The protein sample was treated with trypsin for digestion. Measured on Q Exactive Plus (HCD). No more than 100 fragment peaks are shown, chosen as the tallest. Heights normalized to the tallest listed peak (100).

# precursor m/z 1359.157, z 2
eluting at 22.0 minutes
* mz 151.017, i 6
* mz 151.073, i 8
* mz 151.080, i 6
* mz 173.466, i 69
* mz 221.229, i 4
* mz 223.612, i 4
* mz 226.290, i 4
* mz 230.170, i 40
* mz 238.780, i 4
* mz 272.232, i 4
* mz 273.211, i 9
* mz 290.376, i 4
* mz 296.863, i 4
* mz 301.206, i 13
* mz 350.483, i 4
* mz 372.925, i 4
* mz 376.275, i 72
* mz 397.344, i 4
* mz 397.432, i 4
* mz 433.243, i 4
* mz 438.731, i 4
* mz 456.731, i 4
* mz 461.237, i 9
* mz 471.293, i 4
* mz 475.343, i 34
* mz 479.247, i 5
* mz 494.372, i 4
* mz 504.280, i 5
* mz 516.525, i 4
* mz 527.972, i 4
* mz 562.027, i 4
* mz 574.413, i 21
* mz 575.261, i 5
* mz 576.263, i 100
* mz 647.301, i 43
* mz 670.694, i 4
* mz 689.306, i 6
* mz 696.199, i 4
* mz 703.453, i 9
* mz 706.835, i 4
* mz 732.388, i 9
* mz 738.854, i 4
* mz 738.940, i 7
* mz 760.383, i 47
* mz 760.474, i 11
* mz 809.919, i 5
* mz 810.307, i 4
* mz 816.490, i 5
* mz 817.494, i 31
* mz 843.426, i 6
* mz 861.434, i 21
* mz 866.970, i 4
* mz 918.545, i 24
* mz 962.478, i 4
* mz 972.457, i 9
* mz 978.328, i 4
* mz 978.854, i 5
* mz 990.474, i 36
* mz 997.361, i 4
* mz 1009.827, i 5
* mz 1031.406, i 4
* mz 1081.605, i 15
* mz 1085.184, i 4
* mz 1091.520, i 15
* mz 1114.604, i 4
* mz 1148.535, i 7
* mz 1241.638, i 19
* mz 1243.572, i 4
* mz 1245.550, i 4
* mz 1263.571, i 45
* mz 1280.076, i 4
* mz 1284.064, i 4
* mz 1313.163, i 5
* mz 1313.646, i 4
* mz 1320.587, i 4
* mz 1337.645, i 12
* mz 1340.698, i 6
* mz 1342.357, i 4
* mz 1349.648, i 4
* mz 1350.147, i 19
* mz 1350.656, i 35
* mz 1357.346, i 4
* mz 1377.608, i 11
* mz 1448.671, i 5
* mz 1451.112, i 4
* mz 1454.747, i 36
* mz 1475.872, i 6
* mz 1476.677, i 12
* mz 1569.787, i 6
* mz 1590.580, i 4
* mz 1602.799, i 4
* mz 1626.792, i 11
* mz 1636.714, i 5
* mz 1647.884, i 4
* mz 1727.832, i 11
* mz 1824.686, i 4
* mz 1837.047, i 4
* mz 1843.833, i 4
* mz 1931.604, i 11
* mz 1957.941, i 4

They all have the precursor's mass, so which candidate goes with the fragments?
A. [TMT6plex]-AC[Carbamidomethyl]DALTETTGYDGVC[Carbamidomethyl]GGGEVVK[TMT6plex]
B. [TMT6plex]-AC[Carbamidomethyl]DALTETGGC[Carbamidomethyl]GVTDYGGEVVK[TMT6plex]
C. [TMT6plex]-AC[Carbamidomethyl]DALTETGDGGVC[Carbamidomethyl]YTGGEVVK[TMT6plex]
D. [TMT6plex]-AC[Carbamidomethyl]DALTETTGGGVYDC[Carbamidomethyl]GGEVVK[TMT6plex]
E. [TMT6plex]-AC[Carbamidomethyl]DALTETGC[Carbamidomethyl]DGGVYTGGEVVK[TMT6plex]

Chosen: C ([TMT6plex]-AC[Carbamidomethyl]DALTETGDGGVC[Carbamidomethyl]YTGGEVVK[TMT6plex]). Matched b and y fragment ions: 18 for A, 19 for B, 29 for C, 17 for D and 22 for E.

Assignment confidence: 99%
Peak assignments:
376.28  y1
475.34  y2
574.41  y3
703.45  y4
760.47  y5
817.49  y6
918.55  y7
1081.61  y8
1241.64  y9
1340.70  y10
1454.75  y12
1569.79  y13
1626.79  y14
1727.83  y15
1957.94  y17
301.21  b1
461.24  b2
576.26  b3
647.30  b4
760.38  b5
861.43  b6
990.47  b7
1091.52  b8
1148.54  b9
1263.57  b10
1320.59  b11
1377.61  b12
1476.68  b13
1636.71  b14
843.43  b6-H2O
972.46  b7-H2O
1245.55  b10-H2O
273.21  a1
433.24  a2
732.39  a5
962.48  a7
1350.15  p-H2O 2+
1350.66  p-NH3 2+
230.17  cleaved tag